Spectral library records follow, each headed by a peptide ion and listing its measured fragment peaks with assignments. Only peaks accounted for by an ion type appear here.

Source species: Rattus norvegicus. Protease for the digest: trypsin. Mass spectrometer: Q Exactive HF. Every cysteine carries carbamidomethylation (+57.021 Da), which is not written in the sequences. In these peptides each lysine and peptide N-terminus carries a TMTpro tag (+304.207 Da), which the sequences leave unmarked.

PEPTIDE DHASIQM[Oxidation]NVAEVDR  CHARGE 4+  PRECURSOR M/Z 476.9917
110.071,0.305 [immonium H]
158.092,0.050 [y1-NH3]
173.092,0.051 [AE-CO internal]
175.119,0.362 [y1]
183.113,0.033 [SI-H2O internal]
201.087,0.093 [AE internal]
201.123,0.029 [SI internal]
273.119,0.103 [y2-NH3]
290.146,0.065 [y2]
305.215,0.088 [intact tag]
372.188,0.039 [y3-NH3]
389.214,0.218 [y3]
469.753,0.038 [b6-H2O²⁺]
500.247,0.073 [y4-H2O]
518.257,0.377 [y4]
589.294,1.000 [y5]
688.363,0.056 [y6]
715.370,0.201 [b4]
800.459,0.113 [a5]
802.406,0.044 [y7]
828.453,0.231 [b5]
928.517,0.102 [a6]
956.512,0.649 [b6]
1039.550,0.137 [b7-CH4SO]
1086.524,0.043 [b7-NH3]
1103.548,0.322 [b7]
1153.593,0.150 [b8-CH4SO]
1172.569,0.052 [y10-H2O]
1189.596,0.075 [a8]
1200.567,0.036 [b8-NH3]
1217.590,0.256 [b8]
Assignment confidence: firm

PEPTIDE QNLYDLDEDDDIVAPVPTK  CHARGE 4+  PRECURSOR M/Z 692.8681
136.076,0.445 [immonium Y]
169.097,0.047 [AP internal]
169.134,0.118 [PV-CO internal]
197.129,0.049 [PV internal]
199.108,0.041 [PT internal]
201.124,0.068 [DL-CO internal]
229.118,0.051 [DL internal]
245.077,0.055 [DE internal]
279.098,0.063 [YD internal]
305.215,0.146 [intact tag]
344.145,0.041 [DLD internal]
346.088,0.055 [DDD internal]
433.273,0.213 [b1]
451.320,0.445 [y1]
475.131,0.049 [DEDD internal]
547.317,0.443 [b2]
552.368,0.168 [y2]
632.406,0.068 [a3]
649.421,1.000 [y3]
748.489,0.063 [y4]
823.457,0.147 [b4]
845.542,0.203 [y5]
916.580,0.080 [y6]
921.466,0.043 [b5-NH3]
938.491,0.353 [b5]
1051.577,0.109 [b6]
1166.596,0.055 [b7]
1640.726,0.066 [b11]
Assignment confidence: firm

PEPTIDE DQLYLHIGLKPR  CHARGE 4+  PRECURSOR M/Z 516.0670
110.071,0.680 [immonium H]
136.076,0.714 [immonium Y]
175.119,0.044 [y1]
255.145,0.061 [y2-NH3]
272.172,0.088 [y2]
305.214,0.057 [intact tag]
414.213,0.055 [YLH internal]
420.241,0.289 [b1]
520.305,0.089 [a2]
548.300,0.740 [b2]
603.415,0.049 [GLK internal]
633.389,0.130 [a3]
661.384,0.735 [b3]
704.474,0.032 [y3]
716.500,0.044 [IGLK internal]
796.452,0.087 [a4]
824.447,0.482 [b4]
857.551,0.035 [y5-NH3]
874.579,0.656 [y5]
909.535,0.034 [a5]
937.531,0.313 [b5]
987.663,0.663 [y6]
1074.590,0.062 [b6]
1124.722,1.000 [y7]
1237.806,0.465 [y8]
1400.869,0.342 [y9]
1513.953,0.081 [y10]
1624.986,0.043 [y11-NH3]
2061.247,0.097 [precursor]
Assignment confidence: firm

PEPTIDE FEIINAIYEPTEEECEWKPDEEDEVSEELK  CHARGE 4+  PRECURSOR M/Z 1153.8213
136.075,0.105 [immonium Y]
228.134,0.075 [IN internal]
293.113,0.049 [YE internal]
305.214,0.095 [intact tag]
310.139,0.044 [EPT-H2O internal]
328.150,0.034 [EPT internal]
342.130,0.032 [PDE internal]
451.319,0.341 [y1]
452.282,0.041 [b1]
457.193,0.068 [EPTE internal]
471.172,0.040 [PDEE internal]
564.404,0.226 [y2]
581.325,0.159 [b2]
586.198,0.052 [PDEED internal]
586.235,0.063 [PTEEE internal]
619.389,0.042 [WK internal]
666.414,0.032 [a3]
693.447,0.123 [y3]
694.409,0.527 [b3]
715.240,0.061 [PDEEDE internal]
748.431,0.033 [EWK internal]
807.493,0.522 [b4]
822.489,0.096 [y4]
891.510,0.025 [y5-H2O]
908.460,0.040 [CEWK internal]
909.521,0.334 [y5]
921.536,0.426 [b5]
964.577,0.030 [a6]
992.573,1.000 [b6]
1008.589,0.078 [y6]
1077.662,0.037 [a7]
1088.633,0.027 [b7-NH3]
1105.657,0.475 [b7]
1137.633,0.057 [y7]
1252.658,0.036 [y8]
1268.721,0.174 [b8]
1380.165,0.027 [y17²⁺]
1381.702,0.030 [y9]
1397.763,0.287 [b9]
1510.745,0.031 [y10]
1722.823,0.234 [y12]
2155.126,0.243 [y13]
2341.203,0.106 [y14]
2470.249,0.047 [y15]
2630.278,0.084 [y16]
2862.448,0.027 [a18]
2890.441,0.144 [b18]
3197.492,0.071 [y21-H2O]
3215.505,0.208 [y21]
Assignment confidence: firm